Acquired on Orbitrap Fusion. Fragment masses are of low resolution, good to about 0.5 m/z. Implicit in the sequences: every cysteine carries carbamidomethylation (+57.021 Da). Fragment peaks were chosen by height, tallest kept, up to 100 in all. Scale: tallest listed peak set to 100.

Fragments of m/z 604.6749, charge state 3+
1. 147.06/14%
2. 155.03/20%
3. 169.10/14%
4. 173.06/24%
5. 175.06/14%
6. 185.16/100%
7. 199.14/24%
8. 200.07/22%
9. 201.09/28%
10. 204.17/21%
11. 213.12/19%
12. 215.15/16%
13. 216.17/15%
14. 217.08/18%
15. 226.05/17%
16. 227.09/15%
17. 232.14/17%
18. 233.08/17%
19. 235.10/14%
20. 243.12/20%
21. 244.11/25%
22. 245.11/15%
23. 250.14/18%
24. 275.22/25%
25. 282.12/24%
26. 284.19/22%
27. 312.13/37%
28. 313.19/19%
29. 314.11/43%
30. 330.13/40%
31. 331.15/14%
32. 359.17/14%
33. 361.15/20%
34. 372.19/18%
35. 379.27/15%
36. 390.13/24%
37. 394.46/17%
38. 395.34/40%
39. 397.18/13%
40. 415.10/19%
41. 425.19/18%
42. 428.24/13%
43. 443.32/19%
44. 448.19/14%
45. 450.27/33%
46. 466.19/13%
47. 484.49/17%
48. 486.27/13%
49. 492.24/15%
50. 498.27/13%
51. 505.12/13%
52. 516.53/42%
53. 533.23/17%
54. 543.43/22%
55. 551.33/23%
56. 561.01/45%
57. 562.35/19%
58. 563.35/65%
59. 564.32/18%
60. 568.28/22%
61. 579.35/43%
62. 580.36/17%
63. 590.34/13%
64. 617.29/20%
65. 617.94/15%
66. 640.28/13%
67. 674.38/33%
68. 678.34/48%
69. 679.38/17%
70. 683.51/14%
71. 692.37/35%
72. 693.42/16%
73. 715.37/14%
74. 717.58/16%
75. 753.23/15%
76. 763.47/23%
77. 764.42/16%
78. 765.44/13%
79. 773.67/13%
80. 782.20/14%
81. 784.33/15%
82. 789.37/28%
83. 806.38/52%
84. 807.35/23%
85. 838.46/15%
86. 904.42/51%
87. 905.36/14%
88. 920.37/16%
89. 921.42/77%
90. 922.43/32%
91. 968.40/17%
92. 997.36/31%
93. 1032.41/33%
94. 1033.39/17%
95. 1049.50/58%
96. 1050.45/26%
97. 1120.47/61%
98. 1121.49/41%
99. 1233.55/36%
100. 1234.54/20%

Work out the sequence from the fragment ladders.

The precursor appears at m/z 604.6749 with charge 3+; its neutral mass is 1811.003 Da.

For the y series, read from the C-terminus and start from water plus a proton (19.018):
y? 185.16: +166.14 = a gap, left open
y? 314.11: +128.95 = E
y? 450.27: +136.16 = a gap, left open
y? 563.35: +113.08 = L/I
y? 678.34: +114.99 = D
y? 806.38: +128.04 = K/Q
y? 921.42: +115.04 = D
y? 1049.50: +128.08 = K/Q
y? 1120.47: +70.97 = A
y? 1233.55: +113.08 = L/I
Final y -> MH+: 578.46 = a gap, left open

b series read N-terminus first; origin at a proton (1.007):
b? 250.14: +249.13 = a gap, left open
b? 379.27: +129.13 = E
b? 466.19: +86.92 = S
b? 579.35: +113.16 = L/I
b? 692.37: +113.02 = L/I
b? 763.47: +71.10 = A

Putting the steps together: [249.13 Da]ESLLA(K/Q)D(K/Q)DL[136.16 Da]E[166.14 Da]. This is not a full sequence. Read L as L or I.

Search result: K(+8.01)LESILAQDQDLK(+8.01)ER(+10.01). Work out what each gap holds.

Gap 249.13 -> K(+8.01)L (249.193)
Gap 136.16 -> K(+8.01) (136.109)
Gap 166.14 -> R(+10.01) (166.109)
Total: 1811.000 Da calculated, 1811.003 Da from the precursor.

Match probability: 99%
Fragment assignments:
y1	185.16
y2	314.11
y3	450.27
y4	563.35
y5	678.34
y6	806.38
y7	921.42
y8	1049.50
y9	1120.47
y9++	561.01
y10	1233.55
y10++	617.29
y12++	717.58
y14++	838.46
b2	250.14
b3	379.27
b4	466.19
b5	579.35
b6	692.37
b7	763.47
b10++	568.28
y6-NH3	789.37
b2-H2O	232.14
b3-H2O	361.15
b4-H2O	448.19
a5	551.33
y4 M+1	564.32
b5 M+1	580.36
y5 M+1	679.38
b6 M+1	693.42
y6 M+1	807.35
y7 M+1	922.43
y8 M+1	1050.45
y9 M+1	1121.49
y10 M+1	1234.54